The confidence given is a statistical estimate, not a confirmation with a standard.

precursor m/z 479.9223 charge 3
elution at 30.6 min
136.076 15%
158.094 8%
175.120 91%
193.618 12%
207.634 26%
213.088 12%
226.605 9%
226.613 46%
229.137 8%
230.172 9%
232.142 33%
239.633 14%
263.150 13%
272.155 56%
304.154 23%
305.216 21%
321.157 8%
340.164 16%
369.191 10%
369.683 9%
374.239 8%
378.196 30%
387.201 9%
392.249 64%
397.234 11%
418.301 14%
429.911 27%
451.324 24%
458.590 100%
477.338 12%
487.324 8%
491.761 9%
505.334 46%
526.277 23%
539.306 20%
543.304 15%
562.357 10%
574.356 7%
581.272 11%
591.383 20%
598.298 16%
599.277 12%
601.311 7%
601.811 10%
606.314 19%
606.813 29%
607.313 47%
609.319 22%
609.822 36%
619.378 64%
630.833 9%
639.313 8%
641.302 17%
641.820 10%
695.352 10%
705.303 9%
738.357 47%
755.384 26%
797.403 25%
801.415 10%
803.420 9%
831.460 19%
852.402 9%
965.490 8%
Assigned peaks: 175.120 (y1+) | 239.633 (y3++) | 304.154 (y4++) | 392.249 (b1+) | 505.334 (b2+) | 619.378 (b3+) | 831.460 (b5+) | 158.094 (y1-NH3+) | 207.634 (y3-CH4SO++) | 543.304 (y4-CH4SO+) | 272.155 (y4-CH4SO++) | 705.303 (y5-NH3+) | 755.384 (y6-CH4SO+) | 487.324 (b2-H2O+) | 477.338 (a2+) | 591.383 (a3+) | 458.590 (p-CH4SO+++) | 305.216 (cleaved tag)
Hits:
- [+304.2071]-SLNPDEM[+15.9949]RR	firm
Calculated mass: 1436.7367 Da | Precursor error: +5.8 ppm | Matched intensity: 45% | Bonds covered: 6 of 8 | From protein: Importin subunit alpha-5 (Kpna1, Q60960) | Location: 18-26 | Protein's organism: Mus musculus | Residues whose order the peaks leave open: P4-D5, M7-R8

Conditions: The sample under study is from Mus musculus. Neocortex tissue fractions run on short gels, in-gel trypsin digestion, TMT 18-plex labelling, pooling, basic pH reverse phase fractionation, nano C18 LC-MS/MS (90 min gradient) in data-dependent HCD mode on an Orbitrap. The sample: run type: fraction series; material: neocortex; fraction: basic pH fraction 54. Enzymatic digestion was performed using trypsin. MS/MS on Orbitrap Exploris 480, fragmentation by HCD.